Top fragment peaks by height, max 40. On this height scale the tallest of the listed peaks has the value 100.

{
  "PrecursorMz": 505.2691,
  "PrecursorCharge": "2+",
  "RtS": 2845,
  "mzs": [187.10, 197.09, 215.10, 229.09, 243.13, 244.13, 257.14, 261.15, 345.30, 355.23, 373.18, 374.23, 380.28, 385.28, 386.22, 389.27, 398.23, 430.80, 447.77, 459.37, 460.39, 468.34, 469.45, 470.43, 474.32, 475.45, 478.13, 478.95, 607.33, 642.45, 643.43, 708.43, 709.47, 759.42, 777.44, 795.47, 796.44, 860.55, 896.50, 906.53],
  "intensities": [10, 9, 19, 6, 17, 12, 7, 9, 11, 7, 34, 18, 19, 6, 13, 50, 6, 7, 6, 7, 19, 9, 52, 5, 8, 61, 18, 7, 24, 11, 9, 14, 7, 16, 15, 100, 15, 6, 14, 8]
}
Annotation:
187.10 → a2+
197.09 → b2-H2O+
215.10 → b2+
257.14 → y2-NH3+
345.30 → y3+
385.28 → b4-H2O+
389.27 → y7-H2O++
398.23 → y7++
460.39 → y4+
607.33 → y5+
708.43 → y6+
709.47 → y6+ iso1
777.44 → y7-H2O+
795.47 → y7+
796.44 → y7+ iso1
896.50 → y8+
Proposed sequence: ITSTFDAVR (confidence 0.99)
Monoisotopic mass: 1008.5240 Da
Mass error: -0.4 ppm
Intensity explained: 47%
Bond coverage: 6 of 8
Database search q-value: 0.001
Neutral mass: 1008.524 Da

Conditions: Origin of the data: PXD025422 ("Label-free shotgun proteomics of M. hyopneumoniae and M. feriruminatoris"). Species listed for the study: Mesomycoplasma hyopneumoniae 232 and Mycoplasma feriruminatoris. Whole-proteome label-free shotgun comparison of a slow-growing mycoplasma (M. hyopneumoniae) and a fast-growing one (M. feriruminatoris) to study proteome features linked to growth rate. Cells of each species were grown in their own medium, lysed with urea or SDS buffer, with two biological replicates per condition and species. The peptides come from proteins digested with trypsin. The fragmentation method was CID, and the measurements were made on LTQ Orbitrap Velos. Fragment tolerance: 0.5 m/z.